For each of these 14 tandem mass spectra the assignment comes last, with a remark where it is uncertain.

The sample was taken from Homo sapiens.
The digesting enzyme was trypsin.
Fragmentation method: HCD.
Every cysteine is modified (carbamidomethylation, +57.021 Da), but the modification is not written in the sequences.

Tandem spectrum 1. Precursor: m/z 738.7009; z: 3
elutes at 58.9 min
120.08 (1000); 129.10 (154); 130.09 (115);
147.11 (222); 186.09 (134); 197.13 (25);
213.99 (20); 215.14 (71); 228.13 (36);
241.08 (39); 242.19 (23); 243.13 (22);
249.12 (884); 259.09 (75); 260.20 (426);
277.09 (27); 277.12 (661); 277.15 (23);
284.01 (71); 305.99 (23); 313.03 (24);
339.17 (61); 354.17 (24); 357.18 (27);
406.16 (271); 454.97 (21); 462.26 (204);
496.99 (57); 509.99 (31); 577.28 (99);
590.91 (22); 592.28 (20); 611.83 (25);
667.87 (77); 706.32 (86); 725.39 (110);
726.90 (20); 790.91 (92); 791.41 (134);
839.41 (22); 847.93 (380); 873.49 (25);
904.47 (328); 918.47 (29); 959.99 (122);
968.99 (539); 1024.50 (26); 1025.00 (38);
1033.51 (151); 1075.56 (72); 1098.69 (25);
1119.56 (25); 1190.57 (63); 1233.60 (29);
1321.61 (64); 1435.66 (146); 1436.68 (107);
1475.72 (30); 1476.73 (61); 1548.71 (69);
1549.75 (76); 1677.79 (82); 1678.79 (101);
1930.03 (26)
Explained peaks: 147.11: y1 +K | 667.87: y11++ | 725.39: y12++ +D | 790.91: y13++ +M | 847.93: y14++ +N | 904.47: y15++ +L | 968.99: y16++ +E | 1033.51: y17++ +E | 277.12: b2 +FE | 406.16: b3 +E | 130.09: y1-NH3 | 839.41: y14-NH3++ | 959.99: y16-H2O++ | 1024.50: y17-H2O++ | 1025.00: b17-H2O++ | 249.12: a2 | 120.08: Imm-F | 791.41: y13++ isotope
Ranked matches:
- FEELNMDLFRSTMKPVQK selected as M+1 (prob. 90%)
PTMs: none | Formula: C98H157N25O29S2 | Precursor neutral mass: 2213.081 Da (M+1 peak) | Order not shown by the fragments: L8-Q17

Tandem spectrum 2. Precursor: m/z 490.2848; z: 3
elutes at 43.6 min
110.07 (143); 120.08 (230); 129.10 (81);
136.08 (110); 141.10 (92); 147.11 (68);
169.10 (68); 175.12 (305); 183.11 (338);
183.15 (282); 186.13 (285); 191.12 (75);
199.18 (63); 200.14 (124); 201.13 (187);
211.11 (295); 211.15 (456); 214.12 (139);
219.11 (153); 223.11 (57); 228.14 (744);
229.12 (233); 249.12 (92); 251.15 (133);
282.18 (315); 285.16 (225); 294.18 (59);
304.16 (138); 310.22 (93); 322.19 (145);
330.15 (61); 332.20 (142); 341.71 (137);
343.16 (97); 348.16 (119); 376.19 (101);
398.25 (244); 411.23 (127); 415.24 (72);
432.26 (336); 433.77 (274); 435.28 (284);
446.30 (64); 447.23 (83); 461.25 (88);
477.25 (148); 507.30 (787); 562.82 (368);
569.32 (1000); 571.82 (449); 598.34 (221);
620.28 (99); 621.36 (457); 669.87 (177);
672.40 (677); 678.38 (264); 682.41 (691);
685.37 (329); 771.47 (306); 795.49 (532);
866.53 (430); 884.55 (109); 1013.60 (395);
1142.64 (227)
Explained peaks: 175.12: y1 +R | 304.16: y2 +E | 432.26: y3 +K | 569.32: y4 +H | 285.16: y4++ | 682.41: y5 +I | 341.71: y5++ | 795.49: y6 +L | 398.25: y6++ | 866.53: y7 +A | 433.77: y7++ | 1013.60: y8 +F | 507.30: y8++ | 1142.64: y9 +E | 571.82: y9++ | 621.36: y10++ +V | 678.38: y11++ +N | 228.14: b2 +LN | 415.24: y3-NH3 | 562.82: y9-H2O++ | 669.87: y11-NH3++ | 211.11: b2-NH3 | 200.14: a2 | 186.13: int. NV-CO | 191.12: int. FA-CO | 201.13: int. VE-CO | 214.12: int. NV | 219.11: int. FA | 229.12: int. VE | 251.15: int. IH | 330.15: int. EFA-H2O | 332.20: int. FAL | 343.16: int. NVE | 348.16: int. EFA | 376.19: int. VEF | 435.28: int. ALIH | 447.23: int. VEFA | 461.25: int. EFAL | 110.07: Imm-H | 120.08: Imm-F
Ranked matches:
- LNVEFALIHKER (prob. 99%)
PTMs: none | Formula: C67H109N19O18 | Precursor neutral mass: 1467.833 Da | Order not shown by the fragments: none

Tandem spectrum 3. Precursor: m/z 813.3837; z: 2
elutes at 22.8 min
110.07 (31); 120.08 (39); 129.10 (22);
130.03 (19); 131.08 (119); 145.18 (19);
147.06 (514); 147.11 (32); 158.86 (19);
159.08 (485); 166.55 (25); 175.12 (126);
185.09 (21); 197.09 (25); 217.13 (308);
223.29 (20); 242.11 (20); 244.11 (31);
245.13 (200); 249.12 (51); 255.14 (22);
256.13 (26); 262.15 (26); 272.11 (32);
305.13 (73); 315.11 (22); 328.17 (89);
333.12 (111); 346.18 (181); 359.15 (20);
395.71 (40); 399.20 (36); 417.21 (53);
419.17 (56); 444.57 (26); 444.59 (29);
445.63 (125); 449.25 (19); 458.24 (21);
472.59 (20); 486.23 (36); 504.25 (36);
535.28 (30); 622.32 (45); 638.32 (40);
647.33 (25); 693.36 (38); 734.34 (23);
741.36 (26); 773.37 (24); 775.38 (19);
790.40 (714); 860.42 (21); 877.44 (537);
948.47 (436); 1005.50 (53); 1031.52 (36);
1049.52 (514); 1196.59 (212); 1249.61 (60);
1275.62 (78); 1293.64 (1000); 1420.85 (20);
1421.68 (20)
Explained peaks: 175.12: y1 +R | 535.28: y5 | 622.32: y6 +S | 693.36: y7 +A | 790.40: y8 +P | 395.71: y8++ | 877.44: y9 +S | 948.47: y10 +A | 1049.52: y11 +T | 1196.59: y12 +F | 1293.64: y13 +P | 647.33: y13++ | 333.12: b3 +(carb)-SAM | 773.37: y8-NH3 | 1031.52: y11-H2O | 1275.62: y13-H2O | 638.32: y13-H2O++ | 315.11: b3-H2O | 305.13: a3 | 131.08: int. AS-CO | 159.08: int. AS | 185.09: int. SP | 217.13: int. PF-CO | 245.13: int. PF | 249.12: int. FT | 256.13: int. ASP | 328.17: int. PFT-H2O | 346.18: int. PFT | 417.21: int. PFTA | 504.25: int. PFTAS | 120.08: Imm-F
Ranked matches:
- (carb)-SAMPFTASPASSTTAR (prob. 99%)
PTMs: carbamylation on the N-terminus | Formula: C67H108N20O25S | Precursor neutral mass: 1624.753 Da | Order not shown by the fragments: S1-M3, S12-A15

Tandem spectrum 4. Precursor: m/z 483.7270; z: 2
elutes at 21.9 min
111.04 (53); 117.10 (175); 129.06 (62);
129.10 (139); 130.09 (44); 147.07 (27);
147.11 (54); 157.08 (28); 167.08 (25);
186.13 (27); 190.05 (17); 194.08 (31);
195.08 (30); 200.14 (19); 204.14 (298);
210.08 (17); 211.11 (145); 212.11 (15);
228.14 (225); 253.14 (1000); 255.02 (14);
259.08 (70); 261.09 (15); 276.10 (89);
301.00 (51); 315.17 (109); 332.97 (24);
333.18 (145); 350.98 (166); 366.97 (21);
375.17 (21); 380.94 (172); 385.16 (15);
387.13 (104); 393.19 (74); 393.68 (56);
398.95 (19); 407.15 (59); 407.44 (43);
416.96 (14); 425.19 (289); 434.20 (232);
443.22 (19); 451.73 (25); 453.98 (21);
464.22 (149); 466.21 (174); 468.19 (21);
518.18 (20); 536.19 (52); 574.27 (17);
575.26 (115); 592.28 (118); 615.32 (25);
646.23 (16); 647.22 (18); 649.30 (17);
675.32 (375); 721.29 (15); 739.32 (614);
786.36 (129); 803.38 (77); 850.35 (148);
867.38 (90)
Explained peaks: 147.11: y1 +K | 204.14: y2 +G | 333.18: y3 +E | 464.22: y4 +M | 592.28: y5 +Q | 739.32: y6 +M(ox) | 867.38: y7 +Q | 434.20: y7++ | 228.14: b2 +VQ | 375.17: b3 +M(ox) | 129.10: y1-H2O | 130.09: y1-NH3 | 186.13: y2-H2O | 315.17: y3-H2O | 574.27: y5-H2O | 575.26: y5-NH3 | 675.32: y6-CH4SO | 803.38: y7-CH4SO | 850.35: y7-NH3 | 425.19: y7-H2O++ | 211.11: b2-NH3 | 200.14: a2 | 451.73: p-CH4SO++ | 261.09: int. ME | 276.10: int. QM(ox) | 407.15: int. M(ox)QM | 536.19: int. M(ox)QME
Ranked matches:
- VQM(ox)QMEGK (prob. 99%)
PTMs: oxidation on M3 | Formula: C38H67N11O14S2 | Precursor neutral mass: 965.439 Da | Order not shown by the fragments: none

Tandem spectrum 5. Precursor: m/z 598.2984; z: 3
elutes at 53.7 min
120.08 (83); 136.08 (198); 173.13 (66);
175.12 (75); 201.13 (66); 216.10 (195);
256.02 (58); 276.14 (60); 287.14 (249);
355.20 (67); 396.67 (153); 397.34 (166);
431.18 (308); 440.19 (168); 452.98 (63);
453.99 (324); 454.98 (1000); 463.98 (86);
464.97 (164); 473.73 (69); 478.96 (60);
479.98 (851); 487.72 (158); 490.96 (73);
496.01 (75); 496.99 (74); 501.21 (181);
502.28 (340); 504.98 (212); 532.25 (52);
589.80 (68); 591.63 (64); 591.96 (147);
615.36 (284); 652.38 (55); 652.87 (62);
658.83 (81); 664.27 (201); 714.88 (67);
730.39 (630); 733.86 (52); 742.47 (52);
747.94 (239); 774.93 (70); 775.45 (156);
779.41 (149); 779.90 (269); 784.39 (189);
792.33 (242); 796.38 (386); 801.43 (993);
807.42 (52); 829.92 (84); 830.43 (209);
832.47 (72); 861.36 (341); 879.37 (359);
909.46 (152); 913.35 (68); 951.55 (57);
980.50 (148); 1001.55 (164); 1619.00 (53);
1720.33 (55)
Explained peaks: 175.12: y1 +R | 502.28: y4 +NNV | 615.36: y5 +L | 730.39: y6 +D | 801.43: y7 +A | 1001.55: y9 +SL | 120.08: Imm-F
Ranked matches:
- (ac)-MTELFQSLADLNNVR (prob. 90%)
PTMs: acetylation on the N-terminus | Formula: C77H125N21O26S | Precursor neutral mass: 1791.873 Da | Order not shown by the fragments: M1-Q6, S7-L8, N12-V14

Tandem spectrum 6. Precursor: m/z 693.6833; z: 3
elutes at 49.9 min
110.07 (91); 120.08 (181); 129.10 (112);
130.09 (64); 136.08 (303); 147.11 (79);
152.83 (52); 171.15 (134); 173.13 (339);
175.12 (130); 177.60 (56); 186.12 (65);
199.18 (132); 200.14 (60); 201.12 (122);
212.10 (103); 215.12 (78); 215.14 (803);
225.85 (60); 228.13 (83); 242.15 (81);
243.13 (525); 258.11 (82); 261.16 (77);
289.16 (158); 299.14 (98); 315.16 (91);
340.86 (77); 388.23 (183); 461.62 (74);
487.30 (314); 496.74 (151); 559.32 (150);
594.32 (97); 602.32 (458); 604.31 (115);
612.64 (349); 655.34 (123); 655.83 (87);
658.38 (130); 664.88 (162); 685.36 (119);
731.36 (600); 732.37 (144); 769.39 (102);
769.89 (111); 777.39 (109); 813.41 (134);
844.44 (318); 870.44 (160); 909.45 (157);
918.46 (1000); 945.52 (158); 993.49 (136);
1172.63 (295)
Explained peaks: 175.12: y1 +R | 289.16: y3 +GG | 388.23: y4 +V | 487.30: y5 +V | 602.32: y6 +D | 731.36: y7 +E | 844.44: y8 +L | 1172.63: y12 | 655.34: y13++ +H | 769.39: y15++ +PM | 918.46: y18++ +PNS | 612.64: y18+++ | 243.13: b2 +LE | 909.45: y18-H2O++ | 215.14: a2 | 212.10: int. PN | 299.14: int. PNS | 110.07: Imm-H | 769.89: y15++ isotope
Ranked matches:
- LEPNSPMHGGTLLEDVVGGR selected as M+1 (prob. 90%)
PTMs: none | Formula: C88H144N26O30S | Precursor neutral mass: 2078.028 Da (M+1 peak) | Order not shown by the fragments: L1-E2, P3-S5, P6-M7, G9-L12

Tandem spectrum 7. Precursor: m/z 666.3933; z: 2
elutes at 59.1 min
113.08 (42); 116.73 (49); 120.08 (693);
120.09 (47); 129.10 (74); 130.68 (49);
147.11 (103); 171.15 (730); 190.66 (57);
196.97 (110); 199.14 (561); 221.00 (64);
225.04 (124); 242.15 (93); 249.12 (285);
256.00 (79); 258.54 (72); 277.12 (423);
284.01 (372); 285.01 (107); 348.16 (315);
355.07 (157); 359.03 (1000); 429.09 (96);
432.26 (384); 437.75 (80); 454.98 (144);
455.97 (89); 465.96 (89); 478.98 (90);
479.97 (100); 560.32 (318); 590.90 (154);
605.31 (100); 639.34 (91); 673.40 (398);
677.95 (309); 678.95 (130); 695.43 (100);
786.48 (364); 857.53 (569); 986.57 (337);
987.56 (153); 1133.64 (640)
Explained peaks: 147.11: y1 +K | 432.26: y3 +WV | 560.32: y4 +Q | 673.40: y5 +L | 786.48: y6 +I | 857.53: y7 +A | 986.57: y8 +E | 1133.64: y9 +F | 199.14: b2 +VV | 129.10: y1-H2O | 171.15: a2 | 242.15: int. LQ | 249.12: int. FE-CO | 277.12: int. FE | 348.16: int. FEA | 120.08: Imm-F
Ranked matches:
- VVFEAILQWVK (prob. 99%)
PTMs: none | Formula: C66H102N14O15 | Precursor neutral mass: 1330.772 Da | Order not shown by the fragments: W9-V10

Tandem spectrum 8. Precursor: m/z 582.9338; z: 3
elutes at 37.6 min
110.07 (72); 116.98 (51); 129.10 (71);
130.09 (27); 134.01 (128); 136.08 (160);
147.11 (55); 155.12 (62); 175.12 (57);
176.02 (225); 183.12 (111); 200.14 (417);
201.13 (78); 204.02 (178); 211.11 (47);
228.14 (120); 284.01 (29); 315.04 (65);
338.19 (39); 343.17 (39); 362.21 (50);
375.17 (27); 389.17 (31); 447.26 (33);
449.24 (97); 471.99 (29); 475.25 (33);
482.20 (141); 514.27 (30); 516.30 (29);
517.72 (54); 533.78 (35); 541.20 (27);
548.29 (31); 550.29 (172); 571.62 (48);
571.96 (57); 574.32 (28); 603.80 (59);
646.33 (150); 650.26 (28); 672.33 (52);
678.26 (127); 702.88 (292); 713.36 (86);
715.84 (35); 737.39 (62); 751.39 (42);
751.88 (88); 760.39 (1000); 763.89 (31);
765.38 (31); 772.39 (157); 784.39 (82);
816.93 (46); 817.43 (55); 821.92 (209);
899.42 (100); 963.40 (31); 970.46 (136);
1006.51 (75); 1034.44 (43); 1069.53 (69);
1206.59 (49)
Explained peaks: 147.11: y1 +K | 362.21: y3 +SQ | 449.24: y4 +S | 550.29: y5 +T | 713.36: y6 +Y | 784.39: y7 +A | 899.42: y8 +D | 970.46: y9 +A | 1069.53: y10 +V | 1206.59: y11 +H | 603.80: y11++ | 672.33: y12++ +H | 715.84: y13++ +S | 772.39: y14++ +L | 129.10: y1-H2O | 130.09: y1-NH3 | 338.19: int. LSH | 475.25: int. LSHH | 110.07: Imm-H | 136.08: Imm-Y
Ranked matches:
- (carb)-CLSHHVADAYTSSQK (prob. 99%)
PTMs: carbamylation on the N-terminus | Formula: C72H111N23O26S | Precursor neutral mass: 1745.780 Da | Order not shown by the fragments: S13-Q14

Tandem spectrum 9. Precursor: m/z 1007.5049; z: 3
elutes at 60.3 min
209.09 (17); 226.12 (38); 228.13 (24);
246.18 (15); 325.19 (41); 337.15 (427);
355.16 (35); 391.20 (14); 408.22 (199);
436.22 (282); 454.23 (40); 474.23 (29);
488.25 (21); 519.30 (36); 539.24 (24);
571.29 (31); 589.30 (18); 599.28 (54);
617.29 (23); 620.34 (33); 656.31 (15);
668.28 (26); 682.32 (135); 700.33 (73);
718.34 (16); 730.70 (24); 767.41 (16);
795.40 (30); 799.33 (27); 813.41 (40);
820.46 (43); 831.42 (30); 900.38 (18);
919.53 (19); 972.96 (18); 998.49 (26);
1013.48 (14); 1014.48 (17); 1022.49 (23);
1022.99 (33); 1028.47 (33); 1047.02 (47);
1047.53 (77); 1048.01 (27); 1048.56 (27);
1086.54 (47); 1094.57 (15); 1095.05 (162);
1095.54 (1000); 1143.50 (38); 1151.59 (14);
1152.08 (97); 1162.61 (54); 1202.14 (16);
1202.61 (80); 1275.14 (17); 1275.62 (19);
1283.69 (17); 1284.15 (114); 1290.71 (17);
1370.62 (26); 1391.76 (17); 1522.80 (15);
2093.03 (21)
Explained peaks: 246.18: y2 +VK | 519.30: y4 +CL | 620.34: y5 +T | 820.46: y7 +SL | 919.53: y8 +V | 1162.61: y10 +NQ(deam) | 1290.71: y11 +K | 1391.76: y12 +T | 1522.80: y13 +M | 998.49: y17++ | 2093.03: y18 +P | 1047.02: y18++ | 1095.54: y19++ +P | 1152.08: y20++ +L | 1202.61: y21++ +T | 1284.15: y22++ +Y | 355.16: b3 +EPQ | 454.23: b4 +V | 617.29: b5 +Y | 718.34: b6 +T | 831.42: b7 +L | 1086.54: y19-H2O++ | 1275.14: y22-H2O++ | 1275.62: y22-NH3++ | 209.09: b2-H2O | 337.15: b3-H2O | 436.22: b4-H2O | 599.28: b5-H2O | 700.33: b6-H2O | 813.41: b7-H2O | 589.30: a5 | 226.12: int. PQ | 228.13: int. QV | 325.19: int. PQV | 391.20: int. QVY | 474.23: int. TCLV | 488.25: int. PQVY | 539.24: int. PPSQE
Ranked matches:
- EPQVYTLPPSQEEMTKNQ(deam)VSLTCLVK (prob. 80%)
- EPQVYTLPPSQEEMTKN(deam)QVSLTCLVK (prob. 20%)
These differ only in where the modification sits.
Precursor neutral mass: 3019.493 Da

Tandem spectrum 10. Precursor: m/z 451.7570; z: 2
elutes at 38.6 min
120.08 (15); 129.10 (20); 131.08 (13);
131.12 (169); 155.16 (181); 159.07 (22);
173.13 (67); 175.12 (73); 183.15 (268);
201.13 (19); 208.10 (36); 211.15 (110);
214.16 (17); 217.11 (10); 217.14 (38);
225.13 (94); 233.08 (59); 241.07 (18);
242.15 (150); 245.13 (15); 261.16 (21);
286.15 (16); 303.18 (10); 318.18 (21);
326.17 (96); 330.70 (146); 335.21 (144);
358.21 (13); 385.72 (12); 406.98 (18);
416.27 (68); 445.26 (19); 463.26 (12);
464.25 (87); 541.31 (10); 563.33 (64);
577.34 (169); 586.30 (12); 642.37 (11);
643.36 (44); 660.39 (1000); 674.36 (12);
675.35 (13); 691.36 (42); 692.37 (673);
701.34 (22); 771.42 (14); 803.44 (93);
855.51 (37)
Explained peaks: 175.12: y1 +R | 303.18: y2 +Q | 416.27: y3 +L | 563.33: y4 +F | 660.39: y5 +P | 330.70: y5++ | 242.15: b2 +LQ | 286.15: y2-NH3 | 643.36: y5-NH3 | 771.42: y6-NH3 | 225.13: b2-NH3 | 214.16: a2 | 358.21: int. PFL | 120.08: Imm-F
Ranked matches:
- LQPFLQR selected as M+1 (prob. 90%)
PTMs: none | Formula: C42H68N12O10 | Precursor neutral mass: 901.499 Da (M+1 peak) | Order not shown by the fragments: L1-Q2

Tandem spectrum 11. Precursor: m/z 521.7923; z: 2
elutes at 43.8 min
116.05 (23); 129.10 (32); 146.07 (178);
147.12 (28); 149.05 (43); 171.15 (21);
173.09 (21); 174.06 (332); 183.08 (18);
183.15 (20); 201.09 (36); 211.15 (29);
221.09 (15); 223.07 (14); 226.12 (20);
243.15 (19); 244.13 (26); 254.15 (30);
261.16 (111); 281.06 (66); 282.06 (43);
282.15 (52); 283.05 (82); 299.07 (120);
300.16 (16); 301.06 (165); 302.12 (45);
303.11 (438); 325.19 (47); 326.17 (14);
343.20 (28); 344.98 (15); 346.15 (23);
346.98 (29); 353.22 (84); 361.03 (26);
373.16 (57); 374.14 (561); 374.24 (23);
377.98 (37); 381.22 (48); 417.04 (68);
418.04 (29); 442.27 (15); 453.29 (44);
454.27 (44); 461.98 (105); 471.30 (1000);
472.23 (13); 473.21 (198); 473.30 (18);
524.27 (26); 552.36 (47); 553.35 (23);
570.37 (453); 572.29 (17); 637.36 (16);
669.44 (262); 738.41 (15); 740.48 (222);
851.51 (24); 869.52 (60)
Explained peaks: 147.12: y1 +K | 261.16: y2 +N | 374.24: y3 +L | 471.30: y4 +P | 570.37: y5 +V | 669.44: y6 +V | 740.48: y7 +A | 129.10: y1-H2O | 243.15: y2-H2O | 244.13: y2-NH3 | 453.29: y4-H2O | 454.27: y4-NH3 | 851.51: y8-NH3 | 183.15: int. PL-CO | 211.15: int. PL | 325.19: int. PLN
Ranked matches:
- (carb)-MQAVVPLNK (prob. 99%)
PTMs: carbamylation on the N-terminus | Formula: C45H79N13O13S | Precursor neutral mass: 1041.570 Da | Order not shown by the fragments: M1-Q2

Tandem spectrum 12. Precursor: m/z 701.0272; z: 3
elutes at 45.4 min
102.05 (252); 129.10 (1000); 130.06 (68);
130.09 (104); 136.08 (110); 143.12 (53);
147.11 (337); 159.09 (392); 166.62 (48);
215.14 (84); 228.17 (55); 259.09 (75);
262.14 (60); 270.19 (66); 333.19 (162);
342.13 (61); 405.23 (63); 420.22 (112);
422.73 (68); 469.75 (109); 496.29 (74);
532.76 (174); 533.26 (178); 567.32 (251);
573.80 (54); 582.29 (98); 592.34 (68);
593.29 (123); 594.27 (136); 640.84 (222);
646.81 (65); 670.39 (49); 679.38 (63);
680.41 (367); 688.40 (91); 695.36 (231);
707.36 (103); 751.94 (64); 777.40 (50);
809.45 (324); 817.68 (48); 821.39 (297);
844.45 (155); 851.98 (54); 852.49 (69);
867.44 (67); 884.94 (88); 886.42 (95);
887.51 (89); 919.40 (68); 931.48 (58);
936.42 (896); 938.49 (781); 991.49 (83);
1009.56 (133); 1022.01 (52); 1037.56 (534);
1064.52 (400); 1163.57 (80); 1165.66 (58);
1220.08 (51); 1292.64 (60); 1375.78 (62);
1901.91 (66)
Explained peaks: 147.11: y1 +K | 333.19: y2 +W | 420.22: y3 +S | 707.36: y5 +WT | 821.39: y7 +GG | 936.42: y8 +N(deam) | 1064.52: y9 +K | 532.76: y9++ | 1163.57: y10 +V | 582.29: y10++ | 646.81: y11++ +E | 270.19: b2 +RL | 496.29: b4 +PE | 567.32: b5 +A | 680.41: b6 +I | 809.45: b7 +E | 405.23: b7++ | 938.49: b8 +E | 469.75: b8++ | 1037.56: b9 +V | 1165.66: b10 +K | 640.84: b11++ +N(deam) | 884.94: b16++ | 129.10: y1-H2O | 130.09: y1-NH3 | 919.40: y8-NH3 | 1009.56: a9 | 695.36: p-NH3+++ | 228.17: int. VK | 259.09: int. EE | 102.05: Imm-E | 159.09: Imm-W | 533.26: y9++ isotope
Ranked matches:
- RLPEAIEEVKN(deam)GGWTSWK (prob. 99%)
PTMs: deamidation on N11 | Formula: C95H145N25O29 | Precursor neutral mass: 2100.060 Da | Order not shown by the fragments: R1-L2, P3-E4, W14-T15

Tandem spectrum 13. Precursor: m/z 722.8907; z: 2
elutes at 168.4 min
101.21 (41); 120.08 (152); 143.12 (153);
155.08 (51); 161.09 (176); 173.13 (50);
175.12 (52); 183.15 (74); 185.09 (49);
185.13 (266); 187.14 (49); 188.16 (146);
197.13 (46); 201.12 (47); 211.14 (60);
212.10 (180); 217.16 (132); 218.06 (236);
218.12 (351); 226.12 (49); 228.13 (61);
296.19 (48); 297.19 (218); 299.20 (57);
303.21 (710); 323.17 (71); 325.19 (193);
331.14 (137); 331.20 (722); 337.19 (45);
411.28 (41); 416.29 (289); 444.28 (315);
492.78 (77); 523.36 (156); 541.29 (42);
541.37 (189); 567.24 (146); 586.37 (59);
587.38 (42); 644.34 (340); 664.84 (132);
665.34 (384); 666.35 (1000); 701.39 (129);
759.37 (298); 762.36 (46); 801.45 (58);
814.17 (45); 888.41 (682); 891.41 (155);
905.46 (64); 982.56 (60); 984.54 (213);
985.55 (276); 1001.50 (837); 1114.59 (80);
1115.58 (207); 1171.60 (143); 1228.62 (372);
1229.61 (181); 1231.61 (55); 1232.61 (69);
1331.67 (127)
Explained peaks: 175.12: y1 +R | 1001.50: b9
Ranked matches:
- KSDLIQ(deam)DEALRR (prob. 45%)
Precursor neutral mass: 1443.767 Da

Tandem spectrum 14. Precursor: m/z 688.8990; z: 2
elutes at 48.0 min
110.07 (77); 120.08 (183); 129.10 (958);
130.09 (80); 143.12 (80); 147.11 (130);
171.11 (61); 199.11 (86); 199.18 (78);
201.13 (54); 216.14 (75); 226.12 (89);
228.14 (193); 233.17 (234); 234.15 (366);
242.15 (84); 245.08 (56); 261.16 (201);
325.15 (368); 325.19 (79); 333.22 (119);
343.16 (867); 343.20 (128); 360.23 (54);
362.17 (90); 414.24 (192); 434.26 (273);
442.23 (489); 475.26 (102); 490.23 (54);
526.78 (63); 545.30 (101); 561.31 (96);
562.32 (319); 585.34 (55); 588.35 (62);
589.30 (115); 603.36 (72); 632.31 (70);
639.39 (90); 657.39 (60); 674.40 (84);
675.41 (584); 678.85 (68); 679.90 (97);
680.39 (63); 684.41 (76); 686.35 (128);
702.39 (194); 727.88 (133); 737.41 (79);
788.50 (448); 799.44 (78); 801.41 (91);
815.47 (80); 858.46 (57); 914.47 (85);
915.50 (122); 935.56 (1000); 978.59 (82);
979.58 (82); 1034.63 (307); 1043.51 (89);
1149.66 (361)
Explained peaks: 147.11: y1 +K | 234.15: y2 +S | 333.22: y3 +V | 434.26: y4 +T | 562.32: y5 +Q | 675.41: y6 +I | 788.50: y7 +I | 935.56: y8 +F | 1034.63: y9 +V | 1149.66: y10 +D | 639.39: y11++ +K | 228.14: b2 +(ac)-GK | 343.16: b3 +D | 442.23: b4 +V | 589.30: b5 +F | 702.39: b6 +I | 815.47: b7 +I | 129.10: y1-H2O | 130.09: y1-NH3 | 216.14: y2-H2O | 545.30: y5-NH3 | 325.15: b3-H2O | 414.24: a4 | 561.31: a5 | 679.90: p-H2O++ | 680.39: p-NH3++ | 201.13: int. TV | 233.17: int. FI-CO | 242.15: int. IQ | 261.16: int. FI | 360.23: int. VFI | 362.17: int. DVF | 475.26: int. DVFI | 120.08: Imm-F
Ranked matches:
- (ac)-GKDVFIIQTVSK (prob. 99%)
PTMs: acetylation on the N-terminus | Formula: C63H105N15O19 | Precursor neutral mass: 1375.783 Da | Order not shown by the fragments: none